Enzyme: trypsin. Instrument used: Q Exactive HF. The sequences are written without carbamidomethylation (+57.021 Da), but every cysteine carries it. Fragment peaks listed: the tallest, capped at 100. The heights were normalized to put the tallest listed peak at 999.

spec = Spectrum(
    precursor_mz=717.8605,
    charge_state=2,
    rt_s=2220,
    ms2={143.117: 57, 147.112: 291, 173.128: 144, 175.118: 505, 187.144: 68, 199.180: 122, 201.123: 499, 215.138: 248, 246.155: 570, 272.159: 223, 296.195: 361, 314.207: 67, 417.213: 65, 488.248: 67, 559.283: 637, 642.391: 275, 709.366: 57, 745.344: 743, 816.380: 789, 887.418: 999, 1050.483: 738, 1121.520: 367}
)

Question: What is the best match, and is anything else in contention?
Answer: ISLAYAAGEPTDAR
P(correct): 0.90

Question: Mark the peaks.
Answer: 175.118: y(1) +R; 246.155: y(2) +A; 559.283: y(5) +PTD; 745.344: y(7) +GE; 816.380: y(8) +A; 887.418: y(9) +A; 1050.483: y(10) +Y; 1121.520: y(11) +A; 201.123: b(2) +IS; 314.207: b(3) +L; 296.195: b(3)-H2O; 173.128: a(2); 272.159: internal SLA